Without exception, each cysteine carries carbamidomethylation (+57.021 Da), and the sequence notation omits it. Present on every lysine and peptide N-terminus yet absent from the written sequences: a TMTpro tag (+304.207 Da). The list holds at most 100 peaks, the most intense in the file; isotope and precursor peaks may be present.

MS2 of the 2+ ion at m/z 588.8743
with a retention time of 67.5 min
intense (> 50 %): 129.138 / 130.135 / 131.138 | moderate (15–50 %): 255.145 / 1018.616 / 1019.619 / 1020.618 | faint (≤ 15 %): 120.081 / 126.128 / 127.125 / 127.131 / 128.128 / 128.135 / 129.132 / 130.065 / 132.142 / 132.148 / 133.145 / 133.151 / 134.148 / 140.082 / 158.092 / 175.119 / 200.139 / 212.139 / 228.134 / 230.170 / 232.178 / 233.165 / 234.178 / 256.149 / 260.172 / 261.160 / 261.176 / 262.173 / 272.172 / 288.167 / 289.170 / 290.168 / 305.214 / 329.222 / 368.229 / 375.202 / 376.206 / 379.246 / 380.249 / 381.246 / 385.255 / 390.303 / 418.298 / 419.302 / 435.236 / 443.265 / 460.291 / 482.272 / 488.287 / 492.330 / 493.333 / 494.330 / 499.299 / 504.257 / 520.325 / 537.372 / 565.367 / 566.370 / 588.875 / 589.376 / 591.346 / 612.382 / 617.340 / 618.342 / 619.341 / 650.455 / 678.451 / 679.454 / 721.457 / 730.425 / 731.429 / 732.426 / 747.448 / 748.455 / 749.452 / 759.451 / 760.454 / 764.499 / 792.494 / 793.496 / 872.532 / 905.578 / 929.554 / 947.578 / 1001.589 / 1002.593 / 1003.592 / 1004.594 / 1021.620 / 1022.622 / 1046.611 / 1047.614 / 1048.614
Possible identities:
#1 IFINLPR (prob. 0.99)
Calculated monoisotopic mass: 1175.7351 Da; Explained intensity: 69%; Protein: Thioredoxin-like protein 1 (Txnl1, Q920J4); Position in protein: 196-202; Protein's organism: Rattus norvegicus
Explained peaks: 129.14 reporter, 131.14 reporter, 130.14 reporter, 255.15 y2-NH3, 565.37 b2, 418.30 b1, 272.17 y2, 792.49 b4, 375.20 internal-FIN, 678.45 b3, 175.12 y1, 390.30 a1, 759.45 y6, 305.21 whole tag, 132.14 reporter, 158.09 y1-NH3, 482.27 y4-NH3, 793.50 b4 M+1, 129.13 reporter, 588.88 prec++, 385.26 y3, 127.13 reporter, 128.13 reporter, 120.08 imm F, 128.14 reporter, 488.29 internal-FINL, 132.15 reporter, 566.37 b2 M+1, 612.38 y5, 133.15 reporter, 499.30 y4, 589.38 prec++ M+1, 368.23 y3-NH3, 134.15 reporter, 760.45 y6 M+1, 126.13 reporter, 133.15 reporter, 679.45 b3 M+1, 764.50 a4, 650.46 a3, 905.58 b5, 256.15 y2-NH3 M+1, 419.30 b1 M+1, 127.13 reporter, 376.21 internal-FIN M+1, 537.37 a2

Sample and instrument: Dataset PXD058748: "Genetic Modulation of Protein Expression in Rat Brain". The origin of the sample is Rattus norvegicus. Sample details: material: whole brain. For digestion, trypsin was used. Instrument and fragmentation method: Orbitrap Fusion, HCD.